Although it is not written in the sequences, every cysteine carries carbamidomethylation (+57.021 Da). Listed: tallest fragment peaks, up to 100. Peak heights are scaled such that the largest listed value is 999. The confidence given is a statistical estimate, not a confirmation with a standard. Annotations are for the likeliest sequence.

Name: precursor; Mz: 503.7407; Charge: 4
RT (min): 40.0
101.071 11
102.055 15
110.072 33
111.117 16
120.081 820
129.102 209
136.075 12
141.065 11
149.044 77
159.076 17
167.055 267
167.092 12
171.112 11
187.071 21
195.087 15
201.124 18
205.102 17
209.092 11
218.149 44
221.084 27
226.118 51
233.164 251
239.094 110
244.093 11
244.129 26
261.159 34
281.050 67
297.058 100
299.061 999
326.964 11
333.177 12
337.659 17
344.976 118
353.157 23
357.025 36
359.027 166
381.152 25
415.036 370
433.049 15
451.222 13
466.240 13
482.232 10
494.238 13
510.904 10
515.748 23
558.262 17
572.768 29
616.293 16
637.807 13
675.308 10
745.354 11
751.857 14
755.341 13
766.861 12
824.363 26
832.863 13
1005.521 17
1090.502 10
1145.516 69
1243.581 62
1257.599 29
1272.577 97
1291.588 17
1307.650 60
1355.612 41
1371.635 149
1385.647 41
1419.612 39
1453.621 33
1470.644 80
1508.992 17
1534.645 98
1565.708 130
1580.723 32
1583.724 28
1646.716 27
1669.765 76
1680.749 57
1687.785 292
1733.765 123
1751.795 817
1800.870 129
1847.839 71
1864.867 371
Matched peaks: 218.149 is y2 +KA, 333.177 is y3 +D, 167.092 is y3 2+, 1371.635 is y11, 1565.708 is y13 +GH, 1751.795 is y15 +GE, 1864.867 is y16 +L, 261.159 is b2 +FL, 766.861 is b13 2+, 201.124 is y2-NH3, 1307.650 is y11-CH4SO, 1687.785 is y15-CH4SO, 1733.765 is y15-H2O, 1800.870 is y16-CH4SO, 1847.839 is y16-NH3, 233.164 is a2, 244.093 is internal-GEG, 381.152 is internal-GEGH, 101.071 is immonium Q, 102.055 is immonium E, 110.072 is immonium H, 120.081 is immonium F
Suggested sequence: FLGEGHHRVQENQM(ox)DKA (confidence 90%)
Mods: oxidation on M14
Elemental formula: C84H130N28O28S
Monoisotopic mass: 2010.9330 Da
Intensity explained: 47%
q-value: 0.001
Species: Homo sapiens
Observed mass: 2010.934 Da

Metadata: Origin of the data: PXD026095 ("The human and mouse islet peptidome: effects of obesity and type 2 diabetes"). The study's record names Homo sapiens and Mus musculus. Measurement was carried out with no protease digestion. MS instrument: Q Exactive.